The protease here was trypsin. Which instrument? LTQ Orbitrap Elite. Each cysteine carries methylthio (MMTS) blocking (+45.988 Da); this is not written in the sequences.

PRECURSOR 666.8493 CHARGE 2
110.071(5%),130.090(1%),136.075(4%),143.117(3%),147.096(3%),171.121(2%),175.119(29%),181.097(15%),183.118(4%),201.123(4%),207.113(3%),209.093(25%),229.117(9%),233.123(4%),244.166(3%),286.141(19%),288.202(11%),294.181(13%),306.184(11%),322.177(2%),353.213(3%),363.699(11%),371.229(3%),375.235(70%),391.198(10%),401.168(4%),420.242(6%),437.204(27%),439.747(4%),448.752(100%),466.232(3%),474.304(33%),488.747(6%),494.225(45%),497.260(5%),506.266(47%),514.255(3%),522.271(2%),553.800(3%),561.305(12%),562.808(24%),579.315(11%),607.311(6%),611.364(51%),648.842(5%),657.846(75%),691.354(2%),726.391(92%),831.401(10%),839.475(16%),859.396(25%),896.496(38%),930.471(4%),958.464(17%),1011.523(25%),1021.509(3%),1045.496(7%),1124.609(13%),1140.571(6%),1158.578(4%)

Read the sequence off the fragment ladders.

The precursor at m/z 666.8493 with charge 2+ has a neutral mass of 1331.684 Da.

Reading the y ions from the C-terminus, with water plus a proton (19.018) as the start:
y1 175.119: +156.101 = R
y2 288.202: +113.083 = L/I
y3 375.235: +87.033 = S
y4 474.304: +99.069 = V
y5 611.364: +137.060 = H
y6 726.391: +115.027 = D
y7 839.475: +113.084 = L/I
y8 896.496: +57.021 = G
y9 1011.523: +115.027 = D
y10 1124.609: +113.086 = L/I
The gap from the last y ion to the whole peptide (MH+) is 208.08, which corresponds to a gap, perhaps A + H

Take a proton (1.007) as the start and read the b series from the N-terminus:
b2 209.093: +208.086 = a gap, perhaps A + H
b3 322.177: +113.084 = L/I
b4 437.204: +115.027 = D
b5 494.225: +57.021 = G
b6 607.311: +113.086 = L/I
b8 859.396: +252.085 = a gap, perhaps D + H
b9 958.464: +99.068 = V
b10 1045.496: +87.032 = S
b11 1158.578: +113.082 = L/I
From: last b ion; to: whole peptide (MH+ - H2O); difference: 156.10 = R

Partial sequence: [gap 208.086]LDGLDHVSLR. Mass does not tell L from I, so L stands for either.

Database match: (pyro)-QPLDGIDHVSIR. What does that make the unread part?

Gap 208.086 -> (pyro)-QP (208.085)
The peptide's calculated mass is 1331.683 Da.

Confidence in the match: 0.99
Annotated peaks: 175.119 (y1), 288.202 (y2), 375.235 (y3), 474.304 (y4), 611.364 (y5), 726.391 (y6), 363.699 (y6^2), 839.475 (y7), 420.242 (y7^2), 896.496 (y8), 448.752 (y8^2), 1011.523 (y9), 506.266 (y9^2), 1124.609 (y10), 562.808 (y10^2), 209.093 (b2), 322.177 (b3), 437.204 (b4), 494.225 (b5), 607.311 (b6), 859.396 (b8), 958.464 (b9), 1045.496 (b10), 1158.578 (b11), 439.747 (y8-H2O^2), 497.260 (y9-H2O^2), 553.800 (y10-H2O^2), 1140.571 (b11-H2O), 181.097 (a2), 294.181 (a3), 466.232 (a5), 579.315 (a6), 831.401 (a8), 930.471 (a9), 657.846 (precursor-H2O^2), 201.123 (SI internal), 229.117 (LD internal), 286.141 (LDG internal), 401.168 (DGID internal), 110.071 (H immonium)